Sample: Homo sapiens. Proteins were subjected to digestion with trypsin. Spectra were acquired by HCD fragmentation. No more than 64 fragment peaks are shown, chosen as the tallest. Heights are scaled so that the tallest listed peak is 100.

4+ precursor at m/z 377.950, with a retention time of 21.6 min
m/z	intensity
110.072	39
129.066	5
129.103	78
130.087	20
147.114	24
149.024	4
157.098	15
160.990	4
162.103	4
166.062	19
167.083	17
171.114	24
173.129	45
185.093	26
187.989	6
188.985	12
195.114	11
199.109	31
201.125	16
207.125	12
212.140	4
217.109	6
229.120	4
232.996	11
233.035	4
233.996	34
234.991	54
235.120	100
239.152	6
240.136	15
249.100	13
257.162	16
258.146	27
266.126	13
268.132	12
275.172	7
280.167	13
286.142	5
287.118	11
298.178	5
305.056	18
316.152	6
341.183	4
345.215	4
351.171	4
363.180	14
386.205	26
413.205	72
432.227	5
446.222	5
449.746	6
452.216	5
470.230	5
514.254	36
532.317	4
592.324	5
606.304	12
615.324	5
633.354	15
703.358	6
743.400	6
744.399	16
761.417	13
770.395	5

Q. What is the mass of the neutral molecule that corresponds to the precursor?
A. Taking the proton mass 1.00728 off the m/z and then multiplying by 4 gives 1507.771 Da.

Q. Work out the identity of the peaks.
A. 147.114 y1+ +K, 275.172 y2+ +Q, 532.317 y4+ +KE, 633.354 y5+ +T, 761.417 y6+ +Q, 449.746 y7++ +H, 199.109 b2+ +TP, 286.142 b3+ +S, 514.254 b5+ +LD, 129.103 y1-H2O+, 130.087 y1-NH3+, 257.162 y2-H2O+, 386.205 y3-H2O+, 743.400 y6-H2O+, 744.399 y6-NH3+, 268.132 b3-H2O+, 171.114 a2+, 258.146 a3+, 280.167 internal-PSL-H2O, 298.178 internal-PSL, 316.152 internal-SLD, 363.180 internal-PHQ, 413.205 internal-PSLD, 592.324 internal-PHQTK, 110.072 H immonium

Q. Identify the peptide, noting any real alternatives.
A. TPSLDPHQTKEQK
Match probability: 0.99
Alternatives: none

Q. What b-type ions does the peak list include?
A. b2, b3 and b5.

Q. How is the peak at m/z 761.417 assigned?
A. You are looking at y6+ at m/z 761.417, which corresponds to the last 6 residues (QTKEQK), charge 1+.